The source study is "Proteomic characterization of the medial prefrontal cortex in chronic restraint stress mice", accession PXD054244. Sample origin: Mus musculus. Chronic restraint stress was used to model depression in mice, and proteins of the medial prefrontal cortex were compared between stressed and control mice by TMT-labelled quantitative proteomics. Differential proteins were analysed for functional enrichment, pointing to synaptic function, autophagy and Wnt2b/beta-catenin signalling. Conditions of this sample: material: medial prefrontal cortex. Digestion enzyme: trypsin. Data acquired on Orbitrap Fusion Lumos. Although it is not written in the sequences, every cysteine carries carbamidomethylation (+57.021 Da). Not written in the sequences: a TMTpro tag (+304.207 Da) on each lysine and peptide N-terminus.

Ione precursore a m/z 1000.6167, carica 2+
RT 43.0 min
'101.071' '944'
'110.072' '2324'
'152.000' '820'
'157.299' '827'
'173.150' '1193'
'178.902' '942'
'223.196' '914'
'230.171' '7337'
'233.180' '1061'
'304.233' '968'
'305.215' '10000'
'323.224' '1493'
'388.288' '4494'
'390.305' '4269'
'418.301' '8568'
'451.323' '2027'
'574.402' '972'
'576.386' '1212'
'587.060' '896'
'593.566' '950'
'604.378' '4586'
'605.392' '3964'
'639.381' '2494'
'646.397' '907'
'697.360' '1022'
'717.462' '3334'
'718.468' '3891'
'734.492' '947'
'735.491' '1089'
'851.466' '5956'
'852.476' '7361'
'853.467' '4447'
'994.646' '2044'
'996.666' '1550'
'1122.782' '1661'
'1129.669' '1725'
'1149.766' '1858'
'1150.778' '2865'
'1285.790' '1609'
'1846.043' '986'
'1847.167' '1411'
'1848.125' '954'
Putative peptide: LWLKPDMGK, probability 98%
Modifications: only the fixed ones | Theoretical neutral mass: 1999.2110 Da | Precursor error: +3.9 ppm | Matched intensity: 41% | Cleavages seen: 6 of 8 | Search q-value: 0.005 | Protein's organism: Mus musculus | Observed mass: 1999.219 Da | Residues the ladder does not order: P5-D6, M7-G8
Assignments: 305.215 tag ion; 418.301 b1; 851.466 y5; 604.378 b2; 390.305 a1; 717.462 b3; 639.381 y3; 451.323 y1; 1149.766 b4; 576.386 a2